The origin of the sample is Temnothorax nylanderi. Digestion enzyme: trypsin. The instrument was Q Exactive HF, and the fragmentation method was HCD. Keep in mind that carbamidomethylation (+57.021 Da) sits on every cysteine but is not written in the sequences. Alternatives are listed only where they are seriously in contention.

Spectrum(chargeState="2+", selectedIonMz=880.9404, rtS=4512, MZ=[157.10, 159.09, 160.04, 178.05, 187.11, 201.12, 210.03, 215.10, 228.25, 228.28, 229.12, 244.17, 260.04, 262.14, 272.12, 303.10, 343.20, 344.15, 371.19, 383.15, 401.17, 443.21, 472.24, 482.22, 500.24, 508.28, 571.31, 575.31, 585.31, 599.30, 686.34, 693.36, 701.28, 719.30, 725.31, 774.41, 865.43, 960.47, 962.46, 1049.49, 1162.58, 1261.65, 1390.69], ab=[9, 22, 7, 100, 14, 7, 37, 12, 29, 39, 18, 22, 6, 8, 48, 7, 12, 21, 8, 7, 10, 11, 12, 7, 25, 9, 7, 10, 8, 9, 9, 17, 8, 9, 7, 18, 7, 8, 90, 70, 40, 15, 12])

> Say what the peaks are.
244.17 → y2
508.28 → y4
693.36 → y6
962.46 → y9
1049.49 → y10
1162.58 → y11
1261.65 → y12
1390.69 → y13
157.10 → b2
272.12 → b3
371.19 → b4
500.24 → b5
599.30 → b6
482.22 → b5-H2O
343.20 → a4
472.24 → a5
571.31 → a6
187.11 → internal-VD-CO
201.12 → internal-LS
215.10 → internal-VD
229.12 → internal-VE
344.15 → internal-DVE
443.21 → internal-VDVE

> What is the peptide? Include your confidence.
GVDVEVLSPGDGQTYPK
Confidence: very strong

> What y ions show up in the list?
y2, y4, y6, y9, y10, y11, y12 and y13.